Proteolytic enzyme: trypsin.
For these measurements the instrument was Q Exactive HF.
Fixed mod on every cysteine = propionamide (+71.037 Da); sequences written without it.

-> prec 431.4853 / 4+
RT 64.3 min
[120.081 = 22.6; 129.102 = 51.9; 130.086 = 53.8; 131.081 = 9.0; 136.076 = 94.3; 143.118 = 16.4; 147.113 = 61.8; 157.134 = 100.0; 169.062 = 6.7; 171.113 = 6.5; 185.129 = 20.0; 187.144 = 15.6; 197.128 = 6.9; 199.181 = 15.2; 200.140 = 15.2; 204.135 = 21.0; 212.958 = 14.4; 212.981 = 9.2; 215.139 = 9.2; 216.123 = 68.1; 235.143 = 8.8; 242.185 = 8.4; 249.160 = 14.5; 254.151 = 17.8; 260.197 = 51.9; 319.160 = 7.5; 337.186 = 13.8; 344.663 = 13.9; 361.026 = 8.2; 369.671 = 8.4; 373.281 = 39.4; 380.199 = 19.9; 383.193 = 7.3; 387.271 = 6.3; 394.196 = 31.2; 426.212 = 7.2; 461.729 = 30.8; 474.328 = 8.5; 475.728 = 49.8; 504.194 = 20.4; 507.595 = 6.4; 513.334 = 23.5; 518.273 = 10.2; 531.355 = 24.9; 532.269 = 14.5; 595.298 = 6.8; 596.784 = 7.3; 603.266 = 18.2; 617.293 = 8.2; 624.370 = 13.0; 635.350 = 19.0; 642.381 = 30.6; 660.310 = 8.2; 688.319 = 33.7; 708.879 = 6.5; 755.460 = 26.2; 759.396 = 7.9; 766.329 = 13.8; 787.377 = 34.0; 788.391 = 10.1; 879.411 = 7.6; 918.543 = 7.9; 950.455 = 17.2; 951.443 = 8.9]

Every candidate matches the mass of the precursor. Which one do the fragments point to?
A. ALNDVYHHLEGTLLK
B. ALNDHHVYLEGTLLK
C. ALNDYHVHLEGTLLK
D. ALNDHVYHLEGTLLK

Chosen: B (ALNDHHVYLEGTLLK). Number of matched b and y ions: 11 for A, 15 for B, 11 for C and 11 for D.

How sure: confident
Matched peaks:
y1-H2O: 129.102
y1-NH3: 130.086
imm. Y: 136.076
y1: 147.113
a2: 157.134
b2: 185.129
y3^2+: 187.144
internal TL-H2O: 197.128
internal TL: 215.139
y2-H2O: 242.185
y2: 260.197
b6^2+: 344.663
y3: 373.281
b7^2+: 394.196
y4: 474.328
b8^2+: 475.728
internal NDHH: 504.194
y5-H2O: 513.334
y5: 531.355
b9^2+: 532.269
b10^2+: 596.784
y6-H2O: 642.381
b6: 688.319
y7-H2O: 755.460
b7: 787.377
b8: 950.455